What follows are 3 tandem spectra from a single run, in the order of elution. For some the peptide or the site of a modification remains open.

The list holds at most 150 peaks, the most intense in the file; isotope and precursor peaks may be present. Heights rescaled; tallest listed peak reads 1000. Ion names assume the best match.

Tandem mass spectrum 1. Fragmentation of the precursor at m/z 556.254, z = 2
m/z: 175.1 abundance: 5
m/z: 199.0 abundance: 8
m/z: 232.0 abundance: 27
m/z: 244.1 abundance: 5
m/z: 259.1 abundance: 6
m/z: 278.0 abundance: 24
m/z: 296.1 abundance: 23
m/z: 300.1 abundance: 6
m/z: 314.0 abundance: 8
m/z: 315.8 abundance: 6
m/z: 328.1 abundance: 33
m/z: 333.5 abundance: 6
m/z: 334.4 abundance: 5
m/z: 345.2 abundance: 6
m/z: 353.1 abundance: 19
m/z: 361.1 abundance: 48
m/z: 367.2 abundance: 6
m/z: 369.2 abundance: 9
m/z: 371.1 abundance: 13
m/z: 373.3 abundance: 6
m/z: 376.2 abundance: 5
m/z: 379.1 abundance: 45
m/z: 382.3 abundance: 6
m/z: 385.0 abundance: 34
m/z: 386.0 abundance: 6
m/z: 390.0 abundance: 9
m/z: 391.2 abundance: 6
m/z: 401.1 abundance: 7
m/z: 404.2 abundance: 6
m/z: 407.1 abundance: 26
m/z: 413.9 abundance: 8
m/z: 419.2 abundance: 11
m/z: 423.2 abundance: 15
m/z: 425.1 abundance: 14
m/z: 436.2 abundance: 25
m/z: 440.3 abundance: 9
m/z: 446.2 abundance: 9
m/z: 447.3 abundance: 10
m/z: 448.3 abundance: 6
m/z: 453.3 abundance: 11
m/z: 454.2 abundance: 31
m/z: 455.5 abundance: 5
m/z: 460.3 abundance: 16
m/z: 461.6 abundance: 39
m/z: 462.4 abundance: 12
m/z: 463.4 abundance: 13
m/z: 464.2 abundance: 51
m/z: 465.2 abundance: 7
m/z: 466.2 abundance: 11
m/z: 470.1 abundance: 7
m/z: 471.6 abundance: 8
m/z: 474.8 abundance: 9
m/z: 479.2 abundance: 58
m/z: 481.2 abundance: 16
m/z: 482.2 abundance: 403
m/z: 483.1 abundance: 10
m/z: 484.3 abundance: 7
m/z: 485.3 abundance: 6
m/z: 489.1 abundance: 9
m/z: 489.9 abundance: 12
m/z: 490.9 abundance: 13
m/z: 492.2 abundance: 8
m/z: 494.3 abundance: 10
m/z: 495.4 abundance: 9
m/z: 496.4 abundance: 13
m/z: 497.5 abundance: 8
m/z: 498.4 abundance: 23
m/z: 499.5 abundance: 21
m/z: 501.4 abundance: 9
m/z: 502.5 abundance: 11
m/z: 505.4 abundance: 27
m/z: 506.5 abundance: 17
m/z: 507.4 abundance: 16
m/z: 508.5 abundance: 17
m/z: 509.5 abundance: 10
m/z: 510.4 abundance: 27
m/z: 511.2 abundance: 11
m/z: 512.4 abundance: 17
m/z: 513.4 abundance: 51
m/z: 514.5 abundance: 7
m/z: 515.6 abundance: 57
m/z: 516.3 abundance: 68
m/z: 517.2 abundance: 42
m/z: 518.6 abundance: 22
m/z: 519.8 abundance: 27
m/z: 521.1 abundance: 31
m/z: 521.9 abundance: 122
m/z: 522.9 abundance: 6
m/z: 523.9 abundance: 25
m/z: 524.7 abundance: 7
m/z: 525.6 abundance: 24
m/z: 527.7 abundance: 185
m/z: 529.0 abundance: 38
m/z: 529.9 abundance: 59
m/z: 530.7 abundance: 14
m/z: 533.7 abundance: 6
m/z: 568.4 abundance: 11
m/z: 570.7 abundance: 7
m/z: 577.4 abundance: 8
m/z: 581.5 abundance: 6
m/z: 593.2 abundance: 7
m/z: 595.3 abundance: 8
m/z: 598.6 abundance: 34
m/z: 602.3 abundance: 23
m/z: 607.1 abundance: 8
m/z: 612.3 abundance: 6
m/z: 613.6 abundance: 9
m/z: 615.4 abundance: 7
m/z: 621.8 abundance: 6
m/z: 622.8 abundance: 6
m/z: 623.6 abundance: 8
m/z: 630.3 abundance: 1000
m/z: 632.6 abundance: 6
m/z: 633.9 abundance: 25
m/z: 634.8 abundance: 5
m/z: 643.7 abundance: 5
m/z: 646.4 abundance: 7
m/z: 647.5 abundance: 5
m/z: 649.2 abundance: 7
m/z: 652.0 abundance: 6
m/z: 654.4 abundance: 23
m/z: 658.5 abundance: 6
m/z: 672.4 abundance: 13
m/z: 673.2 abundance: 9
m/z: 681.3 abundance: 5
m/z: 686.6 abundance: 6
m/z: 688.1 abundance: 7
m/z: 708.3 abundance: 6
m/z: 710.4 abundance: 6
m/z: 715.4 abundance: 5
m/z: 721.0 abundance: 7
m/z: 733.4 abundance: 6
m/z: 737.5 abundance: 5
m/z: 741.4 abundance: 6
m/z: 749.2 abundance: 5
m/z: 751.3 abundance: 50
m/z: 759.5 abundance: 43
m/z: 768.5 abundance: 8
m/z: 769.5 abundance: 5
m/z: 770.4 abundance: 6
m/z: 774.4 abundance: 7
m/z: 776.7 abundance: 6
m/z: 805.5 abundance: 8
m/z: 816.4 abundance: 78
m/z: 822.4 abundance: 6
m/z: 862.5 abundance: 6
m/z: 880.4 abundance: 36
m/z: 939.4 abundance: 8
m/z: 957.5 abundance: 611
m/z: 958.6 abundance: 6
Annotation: none
Proposed peptide: no peptide assigned

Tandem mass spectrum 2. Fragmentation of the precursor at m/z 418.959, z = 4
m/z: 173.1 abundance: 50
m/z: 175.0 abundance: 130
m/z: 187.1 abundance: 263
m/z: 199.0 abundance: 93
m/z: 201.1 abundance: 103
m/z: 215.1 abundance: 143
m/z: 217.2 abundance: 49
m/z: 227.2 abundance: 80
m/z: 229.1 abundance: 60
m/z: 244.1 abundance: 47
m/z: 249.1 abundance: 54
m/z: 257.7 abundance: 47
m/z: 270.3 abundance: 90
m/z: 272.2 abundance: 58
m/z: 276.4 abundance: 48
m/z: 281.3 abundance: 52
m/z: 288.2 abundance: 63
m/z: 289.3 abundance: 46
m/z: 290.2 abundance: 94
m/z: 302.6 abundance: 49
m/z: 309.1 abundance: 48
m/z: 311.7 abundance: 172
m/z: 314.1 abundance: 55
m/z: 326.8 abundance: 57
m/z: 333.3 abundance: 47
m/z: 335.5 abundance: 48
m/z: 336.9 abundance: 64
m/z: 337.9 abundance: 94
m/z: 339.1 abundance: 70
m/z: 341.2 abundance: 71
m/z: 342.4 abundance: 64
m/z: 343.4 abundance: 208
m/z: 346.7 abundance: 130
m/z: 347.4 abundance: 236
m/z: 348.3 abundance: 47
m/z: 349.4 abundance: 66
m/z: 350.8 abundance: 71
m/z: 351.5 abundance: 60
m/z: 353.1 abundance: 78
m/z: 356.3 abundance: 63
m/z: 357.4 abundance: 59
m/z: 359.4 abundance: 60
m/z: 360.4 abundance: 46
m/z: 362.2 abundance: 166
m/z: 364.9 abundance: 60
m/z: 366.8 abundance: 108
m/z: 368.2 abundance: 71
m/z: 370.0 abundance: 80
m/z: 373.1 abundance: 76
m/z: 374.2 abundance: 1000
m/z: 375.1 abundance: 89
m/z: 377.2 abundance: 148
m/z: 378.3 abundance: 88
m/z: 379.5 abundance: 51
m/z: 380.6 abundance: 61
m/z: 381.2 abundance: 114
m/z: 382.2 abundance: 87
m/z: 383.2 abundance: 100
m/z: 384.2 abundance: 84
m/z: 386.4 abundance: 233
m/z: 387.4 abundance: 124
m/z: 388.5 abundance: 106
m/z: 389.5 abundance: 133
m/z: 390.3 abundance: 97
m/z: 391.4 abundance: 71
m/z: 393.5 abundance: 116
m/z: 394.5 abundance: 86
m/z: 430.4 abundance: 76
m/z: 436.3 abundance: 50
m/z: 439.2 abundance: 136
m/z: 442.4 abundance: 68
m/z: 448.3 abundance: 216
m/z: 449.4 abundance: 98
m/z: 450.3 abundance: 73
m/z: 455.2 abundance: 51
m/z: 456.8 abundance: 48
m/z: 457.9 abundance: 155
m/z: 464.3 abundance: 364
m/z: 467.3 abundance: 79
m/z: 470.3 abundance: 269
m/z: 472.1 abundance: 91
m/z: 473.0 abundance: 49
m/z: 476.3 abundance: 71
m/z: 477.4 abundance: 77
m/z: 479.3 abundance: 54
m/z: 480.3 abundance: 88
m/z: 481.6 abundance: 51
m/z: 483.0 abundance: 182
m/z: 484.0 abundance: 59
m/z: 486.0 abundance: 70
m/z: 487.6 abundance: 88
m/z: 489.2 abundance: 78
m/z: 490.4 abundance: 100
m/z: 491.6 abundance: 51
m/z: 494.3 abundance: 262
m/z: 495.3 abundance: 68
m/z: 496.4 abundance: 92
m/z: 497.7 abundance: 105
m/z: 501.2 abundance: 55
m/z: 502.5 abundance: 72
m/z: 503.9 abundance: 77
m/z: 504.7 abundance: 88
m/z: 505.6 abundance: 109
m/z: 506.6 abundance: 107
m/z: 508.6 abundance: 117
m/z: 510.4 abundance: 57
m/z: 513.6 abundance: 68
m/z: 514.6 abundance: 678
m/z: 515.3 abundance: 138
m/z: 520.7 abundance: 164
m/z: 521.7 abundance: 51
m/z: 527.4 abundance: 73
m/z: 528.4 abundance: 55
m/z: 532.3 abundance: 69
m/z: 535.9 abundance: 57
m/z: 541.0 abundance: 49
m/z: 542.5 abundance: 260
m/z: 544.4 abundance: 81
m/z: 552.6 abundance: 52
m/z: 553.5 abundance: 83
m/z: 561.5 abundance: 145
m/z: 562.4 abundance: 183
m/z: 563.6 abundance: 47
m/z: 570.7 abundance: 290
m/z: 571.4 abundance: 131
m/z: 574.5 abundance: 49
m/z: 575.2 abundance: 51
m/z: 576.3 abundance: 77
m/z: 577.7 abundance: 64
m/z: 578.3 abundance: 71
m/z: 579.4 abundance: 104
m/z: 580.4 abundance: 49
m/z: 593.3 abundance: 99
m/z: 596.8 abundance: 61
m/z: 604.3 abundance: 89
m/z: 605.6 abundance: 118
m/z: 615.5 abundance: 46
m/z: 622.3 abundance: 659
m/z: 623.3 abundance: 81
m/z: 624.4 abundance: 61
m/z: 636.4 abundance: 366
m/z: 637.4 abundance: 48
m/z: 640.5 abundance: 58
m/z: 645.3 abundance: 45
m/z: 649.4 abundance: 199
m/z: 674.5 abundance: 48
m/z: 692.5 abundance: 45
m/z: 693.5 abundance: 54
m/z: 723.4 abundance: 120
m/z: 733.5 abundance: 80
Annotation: none
Proposed peptide: unassigned

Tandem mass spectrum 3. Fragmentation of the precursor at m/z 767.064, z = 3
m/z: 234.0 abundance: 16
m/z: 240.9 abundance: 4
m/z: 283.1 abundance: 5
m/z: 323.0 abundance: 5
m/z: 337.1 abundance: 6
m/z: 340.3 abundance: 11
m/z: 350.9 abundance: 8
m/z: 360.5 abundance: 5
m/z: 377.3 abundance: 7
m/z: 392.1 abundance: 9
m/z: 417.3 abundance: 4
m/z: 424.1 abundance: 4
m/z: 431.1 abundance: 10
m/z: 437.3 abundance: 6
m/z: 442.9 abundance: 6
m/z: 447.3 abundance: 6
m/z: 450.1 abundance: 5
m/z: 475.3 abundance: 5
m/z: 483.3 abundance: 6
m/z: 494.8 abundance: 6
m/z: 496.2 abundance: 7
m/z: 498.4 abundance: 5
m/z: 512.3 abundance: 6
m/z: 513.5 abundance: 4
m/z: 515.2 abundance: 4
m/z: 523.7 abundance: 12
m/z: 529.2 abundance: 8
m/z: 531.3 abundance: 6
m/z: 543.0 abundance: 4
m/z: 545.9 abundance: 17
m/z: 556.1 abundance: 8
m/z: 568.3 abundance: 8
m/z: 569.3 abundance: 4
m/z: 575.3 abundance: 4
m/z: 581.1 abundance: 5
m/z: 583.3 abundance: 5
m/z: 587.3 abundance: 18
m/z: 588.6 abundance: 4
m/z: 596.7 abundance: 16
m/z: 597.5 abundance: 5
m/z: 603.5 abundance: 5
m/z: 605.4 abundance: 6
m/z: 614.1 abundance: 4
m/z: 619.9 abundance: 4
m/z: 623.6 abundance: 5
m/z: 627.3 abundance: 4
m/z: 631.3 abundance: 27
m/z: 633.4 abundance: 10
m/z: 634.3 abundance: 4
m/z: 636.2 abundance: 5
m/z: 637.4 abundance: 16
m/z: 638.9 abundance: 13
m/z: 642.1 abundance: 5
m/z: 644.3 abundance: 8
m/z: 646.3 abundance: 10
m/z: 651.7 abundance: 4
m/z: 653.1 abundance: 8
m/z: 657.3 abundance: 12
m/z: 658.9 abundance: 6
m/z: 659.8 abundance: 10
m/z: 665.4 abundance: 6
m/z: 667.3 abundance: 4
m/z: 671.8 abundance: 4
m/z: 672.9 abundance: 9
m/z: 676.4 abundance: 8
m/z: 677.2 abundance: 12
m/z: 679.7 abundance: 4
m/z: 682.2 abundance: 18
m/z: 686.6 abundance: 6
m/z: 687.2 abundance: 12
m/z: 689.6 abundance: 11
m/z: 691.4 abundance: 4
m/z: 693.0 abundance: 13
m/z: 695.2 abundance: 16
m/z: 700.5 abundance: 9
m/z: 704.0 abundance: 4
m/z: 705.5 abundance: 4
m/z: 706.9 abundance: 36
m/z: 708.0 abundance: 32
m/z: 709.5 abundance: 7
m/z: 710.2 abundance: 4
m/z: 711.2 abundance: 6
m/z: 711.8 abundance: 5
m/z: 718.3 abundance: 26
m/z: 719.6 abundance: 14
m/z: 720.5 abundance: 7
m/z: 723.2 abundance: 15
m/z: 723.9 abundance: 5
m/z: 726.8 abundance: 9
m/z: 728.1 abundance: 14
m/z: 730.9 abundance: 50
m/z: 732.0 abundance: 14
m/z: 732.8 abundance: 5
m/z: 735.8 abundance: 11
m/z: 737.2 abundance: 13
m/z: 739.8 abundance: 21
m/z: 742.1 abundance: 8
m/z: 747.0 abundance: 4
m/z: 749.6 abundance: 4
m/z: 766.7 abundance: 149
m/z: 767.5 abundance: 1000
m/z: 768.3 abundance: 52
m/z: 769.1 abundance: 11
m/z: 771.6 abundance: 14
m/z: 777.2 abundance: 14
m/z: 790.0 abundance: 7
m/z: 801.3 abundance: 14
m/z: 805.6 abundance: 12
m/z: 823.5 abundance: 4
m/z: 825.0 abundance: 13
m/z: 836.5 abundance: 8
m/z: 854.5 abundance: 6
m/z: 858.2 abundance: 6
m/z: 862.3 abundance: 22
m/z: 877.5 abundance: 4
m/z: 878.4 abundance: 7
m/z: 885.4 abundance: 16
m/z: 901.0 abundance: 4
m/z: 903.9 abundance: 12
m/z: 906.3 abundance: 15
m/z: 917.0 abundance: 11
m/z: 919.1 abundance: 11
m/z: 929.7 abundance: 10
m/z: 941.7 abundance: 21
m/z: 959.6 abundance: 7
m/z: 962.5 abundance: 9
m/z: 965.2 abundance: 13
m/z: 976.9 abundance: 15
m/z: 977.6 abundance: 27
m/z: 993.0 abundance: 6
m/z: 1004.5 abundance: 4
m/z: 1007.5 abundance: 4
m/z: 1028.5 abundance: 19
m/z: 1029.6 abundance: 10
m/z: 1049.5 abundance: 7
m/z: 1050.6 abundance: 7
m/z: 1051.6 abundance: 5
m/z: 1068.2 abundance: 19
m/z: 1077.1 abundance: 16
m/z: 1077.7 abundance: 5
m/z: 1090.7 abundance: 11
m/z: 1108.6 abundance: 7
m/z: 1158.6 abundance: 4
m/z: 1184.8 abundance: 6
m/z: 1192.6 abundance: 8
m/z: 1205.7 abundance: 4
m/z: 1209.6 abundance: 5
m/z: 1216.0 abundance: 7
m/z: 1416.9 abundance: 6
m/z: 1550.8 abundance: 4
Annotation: none
Proposed peptide: not identified

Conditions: Species in the dataset: Mus musculus and Rattus norvegicus. Recorded for this sample: material: brain membrane fraction; treatment: affinity purification with anti-NRX1-3; method: Orbitrap Elite, CID top10. The proteins were cleaved with trypsin. Fragments were measured at unit resolution, so match them within 0.5 m/z.